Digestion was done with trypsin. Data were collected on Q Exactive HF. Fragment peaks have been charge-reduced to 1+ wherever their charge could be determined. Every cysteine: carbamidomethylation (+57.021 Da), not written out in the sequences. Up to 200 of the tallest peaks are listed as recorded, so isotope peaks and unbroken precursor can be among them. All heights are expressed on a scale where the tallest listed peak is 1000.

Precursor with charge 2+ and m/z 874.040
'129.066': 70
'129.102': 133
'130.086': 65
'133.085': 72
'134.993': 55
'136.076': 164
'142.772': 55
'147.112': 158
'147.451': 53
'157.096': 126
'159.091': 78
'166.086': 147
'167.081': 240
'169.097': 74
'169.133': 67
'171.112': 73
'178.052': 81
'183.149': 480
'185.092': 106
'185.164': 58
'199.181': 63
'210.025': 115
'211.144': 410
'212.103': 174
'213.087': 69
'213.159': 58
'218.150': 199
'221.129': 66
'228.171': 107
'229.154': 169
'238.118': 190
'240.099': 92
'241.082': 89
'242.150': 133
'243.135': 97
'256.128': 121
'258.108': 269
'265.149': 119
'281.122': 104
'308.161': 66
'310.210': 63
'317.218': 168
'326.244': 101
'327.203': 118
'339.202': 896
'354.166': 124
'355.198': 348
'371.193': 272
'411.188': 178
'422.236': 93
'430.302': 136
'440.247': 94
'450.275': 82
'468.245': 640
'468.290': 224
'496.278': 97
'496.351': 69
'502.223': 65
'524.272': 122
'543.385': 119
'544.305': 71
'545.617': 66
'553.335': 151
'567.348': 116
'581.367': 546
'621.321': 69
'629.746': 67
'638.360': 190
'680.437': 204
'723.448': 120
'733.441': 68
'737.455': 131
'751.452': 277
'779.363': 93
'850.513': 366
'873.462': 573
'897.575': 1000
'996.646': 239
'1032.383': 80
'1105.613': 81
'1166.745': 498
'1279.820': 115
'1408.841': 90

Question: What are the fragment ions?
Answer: 897.575 is y9, 339.202 is b3, 468.245 is b4, 581.367 is int(PSAVLI), 1166.745 is y12, 183.149 is a2, 211.144 is b2, 355.198 is int(VPSA), 371.193 is int(LQE), 258.108 is int(QE), 167.081 is int(PS-H2O), 996.646 is y10, 218.150 is y2, 238.118 is int(PSA-H2O), 317.218 is y3, 147.112 is y1, 430.302 is y4, 129.102 is y1-H2O, 242.150 is int(LQ), 157.096 is int(PS-CO), 256.128 is int(PSA), 543.385 is y5, 1279.820 is y13, 185.092 is int(PS), 326.244 is int(VLI), 243.135 is int(EL), 440.247 is a4, 240.099 is int(QE-H2O), 1105.613 is b11, 171.112 is int(LG), 621.321 is b6-NH3, 130.086 is y1-NH3, 310.210 is int(LVP), 185.164 is int(LV-CO), 213.159 is int(LV)

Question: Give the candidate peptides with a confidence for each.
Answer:
* PLQELGLVPSAVLIVAK (confidence 99%)

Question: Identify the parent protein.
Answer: UBX domain-containing protein 1 (Ubxn1, Q922Y1), residues 277 to 293.

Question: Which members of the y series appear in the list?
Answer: y1, y2, y3, y4, y5, y9, y10, y12 and y13.